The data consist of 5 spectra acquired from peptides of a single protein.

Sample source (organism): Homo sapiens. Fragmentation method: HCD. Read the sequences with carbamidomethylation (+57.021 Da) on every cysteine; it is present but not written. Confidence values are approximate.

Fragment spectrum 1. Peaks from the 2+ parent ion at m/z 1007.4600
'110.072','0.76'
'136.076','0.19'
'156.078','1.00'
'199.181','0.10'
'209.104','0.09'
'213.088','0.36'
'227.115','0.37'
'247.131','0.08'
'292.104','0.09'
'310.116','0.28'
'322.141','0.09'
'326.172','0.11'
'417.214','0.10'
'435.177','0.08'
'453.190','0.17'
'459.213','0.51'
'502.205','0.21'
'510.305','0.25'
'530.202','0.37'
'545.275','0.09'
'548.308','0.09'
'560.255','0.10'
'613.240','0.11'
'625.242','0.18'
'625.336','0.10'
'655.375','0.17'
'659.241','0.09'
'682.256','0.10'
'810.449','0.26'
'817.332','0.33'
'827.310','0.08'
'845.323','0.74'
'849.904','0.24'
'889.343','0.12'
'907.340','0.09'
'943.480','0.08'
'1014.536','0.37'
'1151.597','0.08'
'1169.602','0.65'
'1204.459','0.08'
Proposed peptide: WEHGDGYPFDGKDGLLAH (high)
Fragment annotation: {"y(1)": 156.078, "y(2)": 227.115, "y(5)": 510.305, "y(6)": 625.336, "y(8)": 810.449, "y(11)": 1169.602, "y(16)(2+)": 849.904, "b(3)": 453.190, "b(5)": 625.242, "b(6)": 682.256, "b(7)": 845.323, "b(10)": 1204.459, "y(2)-H2O": 209.104, "y(11)-H2O": 1151.597, "b(3)-H2O": 435.177, "b(7)-H2O": 827.310, "a(7)": 817.332, "internal-HGD": 310.116, "internal-PFDGK": 545.275, "imm. H": 110.072, "imm. Y": 136.076}

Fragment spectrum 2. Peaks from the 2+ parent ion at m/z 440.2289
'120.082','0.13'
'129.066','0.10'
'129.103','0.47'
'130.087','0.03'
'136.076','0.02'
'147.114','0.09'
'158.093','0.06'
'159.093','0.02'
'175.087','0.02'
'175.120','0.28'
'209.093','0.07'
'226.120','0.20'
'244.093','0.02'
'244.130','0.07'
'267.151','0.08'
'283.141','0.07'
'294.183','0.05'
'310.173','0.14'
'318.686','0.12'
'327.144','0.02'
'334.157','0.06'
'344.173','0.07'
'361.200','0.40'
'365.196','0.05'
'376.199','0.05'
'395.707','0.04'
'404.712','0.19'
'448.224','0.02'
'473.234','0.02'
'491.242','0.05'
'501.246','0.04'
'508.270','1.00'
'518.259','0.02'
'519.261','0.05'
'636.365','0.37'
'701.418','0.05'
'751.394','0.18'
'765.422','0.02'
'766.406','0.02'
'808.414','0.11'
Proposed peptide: AGDKFWR (high)
Fragment annotation: {"y(1)": 175.120, "y(2)": 361.200, "y(3)": 508.270, "y(4)": 636.365, "y(4)(2+)": 318.686, "y(5)": 751.394, "y(5)(2+)": 376.199, "y(6)": 808.414, "y(6)(2+)": 404.712, "b(2)": 129.066, "b(3)": 244.093, "b(5)": 519.261, "y(1)-NH3": 158.093, "y(2)-NH3": 344.173, "y(3)-NH3": 491.242, "y(4)-NH3(2+)": 310.173, "y(6)-H2O(2+)": 395.707, "b(5)-H2O": 501.246, "internal-DK": 244.130, "internal-FW": 334.157, "internal-GDKF": 448.224, "imm. F": 120.082, "imm. W": 159.093}

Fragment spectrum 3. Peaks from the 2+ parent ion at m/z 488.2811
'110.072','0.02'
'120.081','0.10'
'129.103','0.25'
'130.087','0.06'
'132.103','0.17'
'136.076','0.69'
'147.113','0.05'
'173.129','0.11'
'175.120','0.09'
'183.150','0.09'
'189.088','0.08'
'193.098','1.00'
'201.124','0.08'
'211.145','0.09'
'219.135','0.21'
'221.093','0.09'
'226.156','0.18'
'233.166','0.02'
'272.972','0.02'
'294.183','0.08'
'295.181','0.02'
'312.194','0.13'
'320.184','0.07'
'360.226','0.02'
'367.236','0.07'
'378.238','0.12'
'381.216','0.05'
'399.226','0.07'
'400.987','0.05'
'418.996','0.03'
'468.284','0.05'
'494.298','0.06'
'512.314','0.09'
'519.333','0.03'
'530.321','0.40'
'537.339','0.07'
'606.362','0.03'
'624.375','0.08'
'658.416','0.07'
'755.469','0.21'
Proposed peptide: GYPKPLTSL (high)
Fragment annotation: {"y(1)": 132.103, "y(2)": 219.135, "y(3)": 320.184, "y(5)": 530.321, "y(6)": 658.416, "y(7)": 755.469, "y(7)(2+)": 378.238, "b(2)": 221.093, "y(2)-H2O": 201.124, "y(5)-H2O": 512.314, "a(2)": 193.098, "internal-PL-CO": 183.150, "internal-TS": 189.088, "internal-PL": 211.145, "internal-PK": 226.156, "internal-PLT-H2O": 294.183, "internal-PLT": 312.194, "internal-PLTS": 399.226, "internal-PKPLT": 537.339, "internal-PKPLTS": 624.375, "imm. Y": 136.076}

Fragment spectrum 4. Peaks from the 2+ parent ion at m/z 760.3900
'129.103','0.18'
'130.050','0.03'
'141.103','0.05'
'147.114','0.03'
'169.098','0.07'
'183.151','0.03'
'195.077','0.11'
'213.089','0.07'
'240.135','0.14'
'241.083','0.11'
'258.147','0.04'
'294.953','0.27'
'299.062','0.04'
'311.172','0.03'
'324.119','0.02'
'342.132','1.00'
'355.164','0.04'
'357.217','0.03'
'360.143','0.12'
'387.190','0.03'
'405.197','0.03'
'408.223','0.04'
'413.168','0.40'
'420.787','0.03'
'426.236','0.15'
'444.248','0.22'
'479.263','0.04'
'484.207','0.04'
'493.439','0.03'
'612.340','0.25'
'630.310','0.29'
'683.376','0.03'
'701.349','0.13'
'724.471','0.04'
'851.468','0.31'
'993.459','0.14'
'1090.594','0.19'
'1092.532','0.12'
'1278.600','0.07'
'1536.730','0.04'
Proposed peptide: KIDAVYEAPQEEK (high)
Fragment annotation: {"y(1)": 147.114, "y(3)": 405.197, "y(5)": 630.310, "y(6)": 701.349, "y(8)": 993.459, "y(9)": 1092.532, "y(11)": 1278.600, "b(3)": 357.217, "y(1)-H2O": 129.103, "y(2)-H2O": 258.147, "y(3)-H2O": 387.190}

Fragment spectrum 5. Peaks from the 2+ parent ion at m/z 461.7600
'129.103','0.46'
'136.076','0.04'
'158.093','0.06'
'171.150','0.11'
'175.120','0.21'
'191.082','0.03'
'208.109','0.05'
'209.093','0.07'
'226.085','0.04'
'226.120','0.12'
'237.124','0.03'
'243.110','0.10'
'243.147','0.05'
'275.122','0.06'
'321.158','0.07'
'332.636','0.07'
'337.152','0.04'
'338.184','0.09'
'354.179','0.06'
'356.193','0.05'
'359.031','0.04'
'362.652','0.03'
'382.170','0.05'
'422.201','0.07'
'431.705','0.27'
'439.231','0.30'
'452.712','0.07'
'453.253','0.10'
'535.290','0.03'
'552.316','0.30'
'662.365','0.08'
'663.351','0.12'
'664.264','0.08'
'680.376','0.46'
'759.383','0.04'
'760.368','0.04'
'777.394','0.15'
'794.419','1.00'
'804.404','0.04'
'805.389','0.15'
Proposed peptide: KNQITYR (high)
Fragment annotation: {"y(1)": 175.120, "y(2)": 338.184, "y(3)": 439.231, "y(4)": 552.316, "y(5)": 680.376, "y(6)": 794.419, "b(2)": 243.147, "y(1)-NH3": 158.093, "y(2)-NH3": 321.158, "y(3)-NH3": 422.201, "y(4)-NH3": 535.290, "y(5)-H2O": 662.365, "y(5)-NH3": 663.351, "y(6)-NH3": 777.394, "b(2)-NH3": 226.120, "b(3)-NH3": 354.179, "internal-NQ": 243.110, "internal-NQI": 356.193, "imm. Y": 136.076}

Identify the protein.
72 kDa type IV collagenase (MMP2, P08253).

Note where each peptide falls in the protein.
KNQITYR (121-127), WEHGDGYPFDGKDGLLAH (176-193), KIDAVYEAPQEEK (519-531), GYPKPLTSL (551-559), AGDKFWR (584-590).

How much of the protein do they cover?
8%, that is 54 of 660 residues.